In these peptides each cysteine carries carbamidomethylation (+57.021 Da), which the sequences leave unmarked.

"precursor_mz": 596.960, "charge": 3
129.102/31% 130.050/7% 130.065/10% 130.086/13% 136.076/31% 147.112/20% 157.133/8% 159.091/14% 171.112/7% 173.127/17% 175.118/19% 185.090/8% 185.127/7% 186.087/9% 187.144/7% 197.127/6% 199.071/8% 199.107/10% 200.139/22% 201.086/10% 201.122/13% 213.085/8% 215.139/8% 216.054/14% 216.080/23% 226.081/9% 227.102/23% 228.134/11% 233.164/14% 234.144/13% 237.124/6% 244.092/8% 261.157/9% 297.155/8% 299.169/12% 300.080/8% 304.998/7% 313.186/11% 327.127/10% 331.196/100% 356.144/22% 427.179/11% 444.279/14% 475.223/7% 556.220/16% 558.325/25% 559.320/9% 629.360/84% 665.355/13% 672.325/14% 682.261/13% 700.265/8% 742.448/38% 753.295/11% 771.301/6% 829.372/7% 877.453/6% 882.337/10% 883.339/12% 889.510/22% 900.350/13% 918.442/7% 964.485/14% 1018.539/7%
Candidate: ENTPEEAEFLANLPSK, 99%
Explained intensity: 70%
Cleavages seen: 11 of 15
Observed mass: 1787.858 Da
Matched peaks: y3+ = 331.196, y6+ = 629.360, y7+ = 742.448, y1-H2O+ = 129.102, y5+ = 558.325, internal PE = 227.102, internal PEE = 356.144, y8+ = 889.510, internal NL-CO = 200.139, y1+ = 147.112, internal PEEAE = 556.220, y4+ = 444.279, internal FL-CO = 233.164, b6-H2O+ = 682.261, y2+ = 234.144, b8+ = 900.350, y1-NH3+ = 130.086, internal LAN = 299.169, b8-NH3+ = 883.339, b7-H2O+ = 753.295, y3-H2O+ = 313.186, internal PEEA = 427.179, internal NL = 228.134, internal TP = 199.107, internal EA = 201.086, b8-H2O+ = 882.337, b3-H2O+ = 327.127, b2-H2O+ = 226.081, internal AN = 186.087, internal FL = 261.157, internal PS = 185.090, b6+ = 700.265, internal LA-CO = 157.133, b2+ = 244.092, internal LA = 185.127, internal TP-CO = 171.112, y9+ = 1018.539, b7+ = 771.301

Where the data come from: The digesting enzyme was trypsin. Fragmentation was carried out by HCD, with Q Exactive HF-X as the instrument.